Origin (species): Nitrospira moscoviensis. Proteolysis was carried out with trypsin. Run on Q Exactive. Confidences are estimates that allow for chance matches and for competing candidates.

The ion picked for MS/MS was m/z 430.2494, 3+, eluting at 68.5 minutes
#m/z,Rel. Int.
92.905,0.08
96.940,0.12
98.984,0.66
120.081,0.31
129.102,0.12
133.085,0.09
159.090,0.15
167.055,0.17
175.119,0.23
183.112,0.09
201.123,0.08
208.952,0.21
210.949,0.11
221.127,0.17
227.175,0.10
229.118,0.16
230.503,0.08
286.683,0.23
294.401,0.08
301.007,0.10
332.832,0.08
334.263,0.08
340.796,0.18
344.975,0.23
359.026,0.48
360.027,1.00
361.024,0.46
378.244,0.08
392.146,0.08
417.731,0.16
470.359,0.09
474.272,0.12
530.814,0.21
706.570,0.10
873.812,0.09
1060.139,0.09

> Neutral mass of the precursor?
Computed: 1287.726 Da. Method: (m/z − 1.00728) × 3.

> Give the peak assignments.
y_1	175.119
y_5++	286.683
y_7++	417.731
y_8++	474.272
y_9++	530.814
b_2	229.118
a_2	201.123
immonium F	120.081

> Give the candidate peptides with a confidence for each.
LDLLFDAGLRR
Conf.: high, 99%

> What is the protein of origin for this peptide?
Rhodanese domain-containing protein (NITMOv2_1005, A0A0K2GA36), residues 616 to 626.

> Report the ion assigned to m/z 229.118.
You are looking at b_2 at m/z 229.118, which corresponds to the first 2 residues (LD), charge 1+.

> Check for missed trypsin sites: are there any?
Yes, 1: after R10.

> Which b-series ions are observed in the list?
b2.